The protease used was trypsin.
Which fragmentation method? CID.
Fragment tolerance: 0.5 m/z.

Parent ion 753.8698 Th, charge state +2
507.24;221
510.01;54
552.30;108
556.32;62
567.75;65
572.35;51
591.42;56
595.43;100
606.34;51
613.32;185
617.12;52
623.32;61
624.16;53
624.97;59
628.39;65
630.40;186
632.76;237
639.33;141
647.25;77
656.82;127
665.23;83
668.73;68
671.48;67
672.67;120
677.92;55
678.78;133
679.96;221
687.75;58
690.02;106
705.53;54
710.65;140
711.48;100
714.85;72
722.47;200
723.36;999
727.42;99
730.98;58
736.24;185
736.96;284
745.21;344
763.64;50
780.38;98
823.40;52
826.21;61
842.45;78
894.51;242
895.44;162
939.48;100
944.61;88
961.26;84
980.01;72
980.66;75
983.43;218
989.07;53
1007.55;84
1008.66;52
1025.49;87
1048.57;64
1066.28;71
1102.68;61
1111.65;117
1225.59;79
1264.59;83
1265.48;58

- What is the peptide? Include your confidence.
  1) LEGSLLNDIEEM[Oxidation]K, 0.99

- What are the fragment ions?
  552.30 y4; 665.23 y5; 780.38 y6; 894.51 y7; 1007.55 y8; 1264.59 y11; 632.76 y11 2+; 613.32 b6; 727.42 b7; 842.45 b8; 647.25 y5-H2O; 1102.68 y9-H2O; 595.43 b6-H2O or y10-H2O 2+; 745.21 prec-H2O 2+; 895.44 y7 M+1; 1008.66 y8 M+1; 1265.48 y11 M+1

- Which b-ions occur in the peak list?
  b6, b7 and b8.

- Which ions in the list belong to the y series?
  y4, y5, y6, y7, y8 and y11.

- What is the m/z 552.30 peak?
  m/z 552.30, ion y4, the last 4 residues (EEMK), charge 1+.